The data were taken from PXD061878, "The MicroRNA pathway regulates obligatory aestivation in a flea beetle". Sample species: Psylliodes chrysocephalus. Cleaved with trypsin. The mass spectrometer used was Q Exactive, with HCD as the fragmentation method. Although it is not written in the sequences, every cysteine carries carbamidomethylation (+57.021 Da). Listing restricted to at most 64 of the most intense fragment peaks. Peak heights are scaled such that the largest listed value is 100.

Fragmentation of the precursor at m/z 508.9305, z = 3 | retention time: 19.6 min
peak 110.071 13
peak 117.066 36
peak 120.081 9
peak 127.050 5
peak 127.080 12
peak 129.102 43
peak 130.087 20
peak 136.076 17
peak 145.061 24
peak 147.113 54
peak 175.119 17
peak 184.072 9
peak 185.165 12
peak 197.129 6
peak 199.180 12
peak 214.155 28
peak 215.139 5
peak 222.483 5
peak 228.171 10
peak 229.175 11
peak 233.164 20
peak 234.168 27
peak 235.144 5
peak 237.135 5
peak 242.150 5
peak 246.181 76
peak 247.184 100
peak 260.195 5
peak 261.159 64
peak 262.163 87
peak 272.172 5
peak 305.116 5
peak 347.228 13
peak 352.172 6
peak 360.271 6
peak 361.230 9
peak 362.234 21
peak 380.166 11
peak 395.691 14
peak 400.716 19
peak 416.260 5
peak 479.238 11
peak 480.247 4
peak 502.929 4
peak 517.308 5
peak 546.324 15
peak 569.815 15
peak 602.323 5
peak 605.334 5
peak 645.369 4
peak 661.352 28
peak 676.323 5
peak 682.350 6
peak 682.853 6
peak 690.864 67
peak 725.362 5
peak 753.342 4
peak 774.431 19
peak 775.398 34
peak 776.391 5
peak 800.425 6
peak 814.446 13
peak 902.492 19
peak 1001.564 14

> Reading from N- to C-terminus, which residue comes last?
K, that is, lysine.

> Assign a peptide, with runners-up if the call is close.
1. GSGNAHVQIDAQSIK [99%]

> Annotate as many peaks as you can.
110.071 imm(H); 117.066 a(2); 127.050 b(2)-18; 129.102 y(1)-18; 130.087 y(1)-17; 145.061 b(2); 147.113 y(1); 184.072 b(3)-18; 260.195 y(2); 347.228 y(3); 380.166 int GNAH; 502.929 precursor-18(3+); 546.324 y(5); 569.815 y(10)(2+); 605.334 y(11)(2+); 661.352 y(6); 682.350 y(13)-17(2+); 682.853 y(13)-17(2+)+i; 690.864 y(13)(2+); 774.431 y(7); 902.492 y(8); 1001.564 y(9)

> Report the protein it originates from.
Apolipophorin (PSYICH_LOCUS3168, A0A9P0CET2), residues 1437 to 1451.